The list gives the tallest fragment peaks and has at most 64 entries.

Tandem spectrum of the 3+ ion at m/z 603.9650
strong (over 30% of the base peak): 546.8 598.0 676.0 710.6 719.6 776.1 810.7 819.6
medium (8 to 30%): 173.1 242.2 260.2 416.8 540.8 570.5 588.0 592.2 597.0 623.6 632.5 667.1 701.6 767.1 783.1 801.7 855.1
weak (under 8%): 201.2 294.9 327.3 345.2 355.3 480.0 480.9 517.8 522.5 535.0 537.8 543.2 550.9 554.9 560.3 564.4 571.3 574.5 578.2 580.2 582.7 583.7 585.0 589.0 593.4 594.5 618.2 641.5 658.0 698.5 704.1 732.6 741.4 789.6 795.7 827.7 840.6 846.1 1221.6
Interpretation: TASLSSATSGDGNRSRSR [good, 90%]
Mods: none
Elemental formula: C68H120N28O30
Precursor error: +0.4 ppm
Share of listed intensity explained: 71%
Bonds covered: 8 of 17
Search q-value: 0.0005
Source protein: Protein NDRG2 (NDRG2, A0A6J0UQN3)
Location: 345-362
Species: Pogona vitticeps
Precursor neutral mass: 1808.873 Da
Residues the ladder does not order: T8-D11, G12-R18
Interpreted peaks: 416.8 -> y7^2+, 597.0 -> y11^2+, 632.5 -> y12^2+, 676.0 -> y13^2+, 719.6 -> y14^2+, 776.1 -> y15^2+, 819.6 -> y16^2+, 855.1 -> y17^2+, 570.5 -> y17^3+, 173.1 -> b2, 260.2 -> b3, 618.2 -> b7, 588.0 -> y11-18^2+, 623.6 -> y12-18^2+, 667.1 -> y13-18^2+, 710.6 -> y14-18^2+, 767.1 -> y15-18^2+, 810.7 -> y16-18^2+, 242.2 -> b3-18, 355.3 -> b4-18, 598.0 -> parent-18^3+

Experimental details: Source organism: Pogona vitticeps. Tissue homogenized in RIPA buffer with protease inhibitors, trypsin digestion, nanoLC C18 60 min gradient, Orbitrap Fusion Lumos positive DDA, HCD with ion-trap MS2, label-free quantification, Mascot search. Protease used: trypsin. MS used: Orbitrap Fusion Lumos. Low-resolution MS/MS; allow 0.5 m/z on fragment masses.